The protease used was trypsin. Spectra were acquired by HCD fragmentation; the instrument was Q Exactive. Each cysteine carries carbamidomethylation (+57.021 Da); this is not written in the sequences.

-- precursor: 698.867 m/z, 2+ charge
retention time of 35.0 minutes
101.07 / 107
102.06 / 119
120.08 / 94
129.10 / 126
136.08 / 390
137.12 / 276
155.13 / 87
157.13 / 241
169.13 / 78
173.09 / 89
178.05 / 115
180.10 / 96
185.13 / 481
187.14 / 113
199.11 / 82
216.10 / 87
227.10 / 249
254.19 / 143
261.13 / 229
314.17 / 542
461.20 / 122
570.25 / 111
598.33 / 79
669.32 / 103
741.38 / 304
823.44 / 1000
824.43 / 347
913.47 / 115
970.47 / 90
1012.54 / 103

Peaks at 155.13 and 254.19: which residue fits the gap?
The two peaks differ by 99.06; this matches valine (V), residue mass 99.07.

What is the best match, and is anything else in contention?
* IAELM(ox)PGASGAEVK(+8) [99%]

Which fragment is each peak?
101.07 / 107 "?"
102.06 / 119 "imm E"
120.08 / 94 "?"
129.10 / 126 "?"
136.08 / 390 "?"
137.12 / 276 "y(1)-H2O"
155.13 / 87 "y(1)"
157.13 / 241 "a(2)"
169.13 / 78 "?"
173.09 / 89 "?"
178.05 / 115 "?"
180.10 / 96 "?"
185.13 / 481 "b(2)"
187.14 / 113 "?"
199.11 / 82 "?"
216.10 / 87 "GAS internal"
227.10 / 249 "?"
254.19 / 143 "y(2)"
261.13 / 229 "LM(ox) internal"
314.17 / 542 "b(3)"
461.20 / 122 "AELM(ox) internal"
570.25 / 111 "?"
598.33 / 79 "y(6)"
669.32 / 103 "?"
741.38 / 304 "?"
823.44 / 1000 "y(9)"
824.43 / 347 "?"
913.47 / 115 "?"
970.47 / 90 "y(10)"
1012.54 / 103 "?"

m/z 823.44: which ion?
The annotation at m/z 823.44 is y(9), which stands for the last 9 residues (PGASGAEVK), charge 1+.

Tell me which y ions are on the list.
y1, y2, y6, y9 and y10.